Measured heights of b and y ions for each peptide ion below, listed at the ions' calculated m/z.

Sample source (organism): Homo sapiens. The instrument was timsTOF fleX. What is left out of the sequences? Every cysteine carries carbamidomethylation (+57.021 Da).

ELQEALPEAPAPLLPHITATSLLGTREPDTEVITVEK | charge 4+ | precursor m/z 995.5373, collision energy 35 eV
371.1925 44 b3
571.2722 41 b5
684.3563 60 b6
781.4091 84 b7
996.5436 100 b19²⁺
1359.7155 7 b13

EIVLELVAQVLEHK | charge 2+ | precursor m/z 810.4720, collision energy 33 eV
284.1717 56 y2
342.2024 59 b3
413.2143 74 y3
455.2864 69 b4
526.2984 52 y4
584.3290 61 b5
625.3668 57 y5
697.4131 100 b6
753.4254 34 y6
796.4815 52 b7
824.4625 71 y7
867.5186 25 b8
923.5309 70 y8
995.5771 34 b9
1036.6150 13 y9
1094.6456 45 b10
1165.6576 53 y10
1207.7296 30 b11
1278.7416 18 y11
1377.8101 25 y12
1473.8312 26 b13

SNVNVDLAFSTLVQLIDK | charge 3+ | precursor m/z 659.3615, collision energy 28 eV
301.1506 61 b3
375.2238 50 y3
616.3665 24 y5
715.4349 100 y6
828.5189 42 y7
929.5666 31 y8
960.4785 55 b9
1016.5986 64 y9
1148.5582 39 b11
1163.6670 30 y10

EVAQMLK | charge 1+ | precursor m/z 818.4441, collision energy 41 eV
391.2374 100 y3
428.2140 11 b4
519.2960 11 y4
559.2545 33 b5
590.3331 37 y5
672.3385 77 b6

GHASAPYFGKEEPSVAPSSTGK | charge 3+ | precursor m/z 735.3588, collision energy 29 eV
195.0876 78 b2
266.1248 77 b3
424.1939 86 b5
465.7482 80 y10²⁺
576.2988 94 y6
637.7936 100 b12²⁺
647.3359 47 y7
684.3100 67 b7
686.3200 39 b13²⁺
729.8361 74 b14²⁺
746.4043 51 y8
760.8832 71 y15²⁺
779.3702 13 b15²⁺
833.4363 13 y9
890.9412 49 y17²⁺
926.4598 77 y18²⁺
930.4891 51 y10
969.9758 72 y19²⁺
1005.4944 52 y20²⁺

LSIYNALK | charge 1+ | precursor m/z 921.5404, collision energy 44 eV
477.2708 90 b4
591.3137 79 b5
608.3402 100 y5
662.3508 31 b6
721.4243 75 y6

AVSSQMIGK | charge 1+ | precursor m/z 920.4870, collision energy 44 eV
448.2588 100 y4
604.2759 49 b6
663.3494 57 y6
717.3600 15 b7
750.3815 31 y7

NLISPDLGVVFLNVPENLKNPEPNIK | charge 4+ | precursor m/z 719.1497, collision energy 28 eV
228.1343 54 b2
471.2926 43 y4
640.3301 35 b6
696.8777 56 y12²⁺
697.3879 56 y6
803.4334 98 y14²⁺
810.4356 37 b8
811.4308 100 y7
859.9754 21 y15²⁺
909.5040 35 b9
933.5096 30 y16²⁺
983.0438 43 y17²⁺

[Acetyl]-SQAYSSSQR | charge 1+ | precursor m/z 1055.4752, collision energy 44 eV
303.1775 19 y2
329.1456 100 b3
564.2736 38 y5
798.3741 14 y7

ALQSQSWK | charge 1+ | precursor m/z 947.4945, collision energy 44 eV
313.1870 100 b3
548.2827 70 y4
615.3097 11 b6
635.3148 73 y5
763.3734 42 y6